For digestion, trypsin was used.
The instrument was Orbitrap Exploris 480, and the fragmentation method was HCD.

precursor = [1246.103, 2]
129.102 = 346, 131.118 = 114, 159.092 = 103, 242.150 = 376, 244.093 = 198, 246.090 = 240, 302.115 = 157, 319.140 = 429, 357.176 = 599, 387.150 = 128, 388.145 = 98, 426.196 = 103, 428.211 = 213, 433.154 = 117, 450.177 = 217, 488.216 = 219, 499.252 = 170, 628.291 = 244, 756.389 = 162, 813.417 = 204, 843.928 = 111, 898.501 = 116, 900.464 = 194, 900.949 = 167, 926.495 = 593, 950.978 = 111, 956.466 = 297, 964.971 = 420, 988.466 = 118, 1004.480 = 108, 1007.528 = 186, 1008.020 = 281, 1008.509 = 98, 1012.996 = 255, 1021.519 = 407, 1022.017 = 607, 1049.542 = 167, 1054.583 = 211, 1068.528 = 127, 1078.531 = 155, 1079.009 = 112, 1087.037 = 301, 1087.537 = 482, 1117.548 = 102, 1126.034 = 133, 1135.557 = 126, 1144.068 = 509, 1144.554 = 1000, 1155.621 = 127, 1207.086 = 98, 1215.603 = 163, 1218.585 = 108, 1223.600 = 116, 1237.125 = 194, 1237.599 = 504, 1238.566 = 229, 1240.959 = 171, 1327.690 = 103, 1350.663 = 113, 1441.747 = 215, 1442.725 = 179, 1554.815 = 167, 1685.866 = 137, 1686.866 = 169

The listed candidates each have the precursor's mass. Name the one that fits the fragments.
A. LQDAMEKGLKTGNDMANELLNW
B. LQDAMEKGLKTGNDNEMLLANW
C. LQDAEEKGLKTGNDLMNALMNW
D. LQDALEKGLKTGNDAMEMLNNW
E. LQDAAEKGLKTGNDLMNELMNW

E
b and y ions with a match: 6 for A, 6 for B, 9 for C, 8 for D and 20 for E.

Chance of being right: 99%
Peak labels:
y2 319.140
y3 450.177
b2 242.150
b3 357.176
b4 428.211
b5 499.252
b6 628.291
b7 756.389
b8 813.417
b9 926.495
b10 1054.583
b11 1155.621
b14 1441.747
b15 1554.815
b16 1685.866
b17^2 900.464
b18^2 964.971
b19^2 1021.519
b20^2 1087.037
b21^2 1144.068
y2-NH3 302.115
y3-NH3 433.154
y17-NH3^2 988.466
b18-NH3^2 956.466
b19-NH3^2 1012.996
b20-NH3^2 1078.531
b21-NH3^2 1135.557
a9 898.501
precursor-NH3^2 1237.599
int. QD 244.093
int. MN 246.090
int. DAAE 387.150
int. TGND 388.145
int. LMNE 488.216
immonium W 159.092
b19^2 13C 1022.017
b20^2 13C 1087.537
b16 13C 1686.866